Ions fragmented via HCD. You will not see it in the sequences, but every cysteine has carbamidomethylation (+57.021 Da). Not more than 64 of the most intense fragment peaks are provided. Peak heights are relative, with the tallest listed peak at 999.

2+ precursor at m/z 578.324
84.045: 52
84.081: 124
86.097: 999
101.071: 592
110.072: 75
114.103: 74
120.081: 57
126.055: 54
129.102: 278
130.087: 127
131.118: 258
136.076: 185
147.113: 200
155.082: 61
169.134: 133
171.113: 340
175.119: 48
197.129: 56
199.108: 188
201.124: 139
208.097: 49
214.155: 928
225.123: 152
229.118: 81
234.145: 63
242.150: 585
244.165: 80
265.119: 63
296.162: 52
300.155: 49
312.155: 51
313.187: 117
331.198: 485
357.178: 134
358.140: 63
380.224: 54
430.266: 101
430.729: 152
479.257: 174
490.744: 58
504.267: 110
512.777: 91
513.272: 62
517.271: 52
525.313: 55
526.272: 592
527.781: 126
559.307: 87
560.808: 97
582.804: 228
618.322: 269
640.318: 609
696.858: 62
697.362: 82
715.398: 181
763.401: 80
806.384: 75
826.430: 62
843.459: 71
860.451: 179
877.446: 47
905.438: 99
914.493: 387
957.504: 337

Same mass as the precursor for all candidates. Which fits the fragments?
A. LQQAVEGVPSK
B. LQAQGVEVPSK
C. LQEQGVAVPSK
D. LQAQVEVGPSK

Candidate B.

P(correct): 99%
Peak labels:
147.113 y1 +K
234.145 y2 +S
331.198 y3 +P
430.266 y4 +V
559.307 y5 +E
715.398 y7 +GV
843.459 y8 +Q
914.493 y9 +A
242.150 b2 +LQ
313.187 b3 +A
129.102 y1-H2O
130.087 y1-NH3
826.430 y8-NH3
512.777 y10-H2O++
513.272 y10-NH3++
225.123 b2-NH3
296.162 b3-NH3
214.155 a2
169.134 int(VP-CO)
197.129 int(VP)
201.124 int(VE-CO)
229.118 int(VE)
84.045 imm(E-H2O)
84.081 imm(K-NH3)
86.097 imm(L/I)
101.071 imm(Q)